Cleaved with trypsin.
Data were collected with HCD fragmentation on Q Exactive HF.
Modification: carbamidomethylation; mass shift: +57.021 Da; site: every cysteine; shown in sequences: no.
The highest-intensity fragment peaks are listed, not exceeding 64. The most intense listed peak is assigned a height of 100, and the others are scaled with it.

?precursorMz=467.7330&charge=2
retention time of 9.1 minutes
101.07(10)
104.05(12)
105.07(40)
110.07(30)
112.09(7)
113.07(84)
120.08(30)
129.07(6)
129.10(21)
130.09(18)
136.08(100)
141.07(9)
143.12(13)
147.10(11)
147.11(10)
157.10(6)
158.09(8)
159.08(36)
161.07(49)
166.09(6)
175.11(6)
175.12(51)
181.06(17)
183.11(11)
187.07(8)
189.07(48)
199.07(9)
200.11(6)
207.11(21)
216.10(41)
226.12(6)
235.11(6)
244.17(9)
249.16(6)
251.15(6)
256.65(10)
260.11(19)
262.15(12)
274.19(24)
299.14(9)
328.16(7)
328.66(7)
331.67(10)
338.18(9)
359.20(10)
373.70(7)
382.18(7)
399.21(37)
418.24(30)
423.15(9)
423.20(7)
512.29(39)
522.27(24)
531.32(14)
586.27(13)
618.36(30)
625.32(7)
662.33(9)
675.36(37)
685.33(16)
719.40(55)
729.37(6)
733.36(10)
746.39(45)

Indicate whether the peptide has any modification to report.
No modifications to list.

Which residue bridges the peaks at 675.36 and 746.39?
Here the gap is 71.03, a match for alanine (A) with its residue mass of 71.04.

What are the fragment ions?
175.12 y_1, 262.15 y_2, 399.21 y_3, 512.29 y_4, 256.65 y_4^2, 675.36 y_5, 338.18 y_5^2, 746.39 y_6, 373.70 y_6^2, 189.07 b_2, 260.11 b_3, 158.09 y_1-17, 382.18 y_3-17, 729.37 y_6-17, 161.07 a_2, 207.11 AY-28 internal, 235.11 AY internal, 251.15 LH internal, 104.05 imm M, 110.07 imm H, 112.09 imm R-17, 136.08 imm Y

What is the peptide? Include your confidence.
GMAYLHSR
Certainty: very strong
Also possible: -

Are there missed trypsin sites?
The peptide contains none.

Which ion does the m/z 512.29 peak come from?
The peak at m/z 512.29 is assigned to y_4, which represents the last 4 residues (LHSR), charge 1+.

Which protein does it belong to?
Protein kinase domain-containing protein (CHLRE_09g405900v5, A0A2K3DF85), residues 570 to 577 (shared; other genes: 1).

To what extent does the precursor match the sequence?
The calculated value is m/z 467.7318, and the resulting error is +2.5 ppm.